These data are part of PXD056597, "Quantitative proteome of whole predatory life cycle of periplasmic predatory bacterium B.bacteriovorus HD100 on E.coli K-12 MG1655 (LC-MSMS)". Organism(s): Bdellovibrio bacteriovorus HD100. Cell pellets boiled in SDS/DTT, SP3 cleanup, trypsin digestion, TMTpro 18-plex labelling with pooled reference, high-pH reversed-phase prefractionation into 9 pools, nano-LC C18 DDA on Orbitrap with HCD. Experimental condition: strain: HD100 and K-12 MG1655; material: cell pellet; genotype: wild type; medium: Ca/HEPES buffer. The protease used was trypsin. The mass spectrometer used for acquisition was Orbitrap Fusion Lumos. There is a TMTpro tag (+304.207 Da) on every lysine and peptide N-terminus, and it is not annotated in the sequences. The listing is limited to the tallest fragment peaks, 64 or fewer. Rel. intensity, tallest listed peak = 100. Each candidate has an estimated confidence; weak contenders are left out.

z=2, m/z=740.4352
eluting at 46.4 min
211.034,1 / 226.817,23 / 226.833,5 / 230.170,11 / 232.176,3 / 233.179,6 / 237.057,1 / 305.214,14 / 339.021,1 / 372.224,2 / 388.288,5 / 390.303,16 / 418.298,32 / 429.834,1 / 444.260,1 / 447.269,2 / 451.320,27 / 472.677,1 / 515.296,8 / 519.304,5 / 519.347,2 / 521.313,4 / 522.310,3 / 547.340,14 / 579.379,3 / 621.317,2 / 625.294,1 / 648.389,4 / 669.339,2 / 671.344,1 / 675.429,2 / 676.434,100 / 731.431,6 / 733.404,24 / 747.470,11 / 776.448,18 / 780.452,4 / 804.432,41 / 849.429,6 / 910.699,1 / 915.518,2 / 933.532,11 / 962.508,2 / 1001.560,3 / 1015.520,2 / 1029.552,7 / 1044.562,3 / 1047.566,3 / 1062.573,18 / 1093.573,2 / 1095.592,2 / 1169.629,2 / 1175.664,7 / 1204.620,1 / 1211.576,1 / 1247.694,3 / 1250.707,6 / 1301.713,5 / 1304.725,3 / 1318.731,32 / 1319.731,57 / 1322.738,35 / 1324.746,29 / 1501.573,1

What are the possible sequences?
IEEGAPQK
Match confidence: secure
Not ruled out: none

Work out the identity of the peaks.
676.434,y3
418.298,b1
451.320,y1
733.404,b4
1062.573,y7
390.303,a1
305.214,cleaved tag
547.340,b2
933.532,y6
747.470,y4
1029.552,b7
731.431,precursor-H2O++
648.389,a3
579.379,y2
1044.562,y7-H2O
1001.560,a7
519.347,a2
915.518,y6-H2O
Looks chimeric with: NSDLDINQHVNNTK, 3+, precursor 740.73. Ions: b3 621.317, y4 780.452, b5 849.429, b6 962.508, b8 1204.620